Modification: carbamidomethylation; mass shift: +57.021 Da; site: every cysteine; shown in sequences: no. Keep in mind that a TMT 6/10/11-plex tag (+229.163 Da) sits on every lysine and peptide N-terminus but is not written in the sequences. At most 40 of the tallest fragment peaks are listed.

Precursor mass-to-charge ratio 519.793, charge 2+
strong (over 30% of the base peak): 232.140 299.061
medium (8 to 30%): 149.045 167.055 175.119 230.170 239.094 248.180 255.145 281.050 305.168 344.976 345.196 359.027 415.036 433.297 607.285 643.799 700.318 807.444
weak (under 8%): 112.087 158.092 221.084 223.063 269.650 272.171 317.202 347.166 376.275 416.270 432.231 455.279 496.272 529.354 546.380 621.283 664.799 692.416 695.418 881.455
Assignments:
- R-NH3 immonium, 112.087
- y1-NH3, 158.092
- y1, 175.119
- tag ion, 230.170
- y2, 232.140
- b1, 317.202
- y3, 347.166
- b2, 416.270
- b3, 529.354
- b4, 692.416
- b5, 807.444
Match: SVLYDGR [0.99]
Mods: only the fixed ones
Calculated mass: 1037.5708 Da
Backbone bonds with an ion: 6 of 6
Source protein: DNA-directed RNA polymerase subunit beta (rpoB, A0ABX6NLD5)
Location: 1226-1232
Taxon: Oceanidesulfovibrio marinus
Precursor neutral mass: 1037.571 Da

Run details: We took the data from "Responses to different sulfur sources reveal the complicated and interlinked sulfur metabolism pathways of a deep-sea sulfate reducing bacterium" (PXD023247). The sample was obtained from Oceanidesulfovibrio marinus. Conditions of this sample: run type: fraction series; strain: CS1; material: cells. The proteins underwent trypsin digestion. Mass spectrometer: Q Exactive Plus. Fragmentation method: HCD.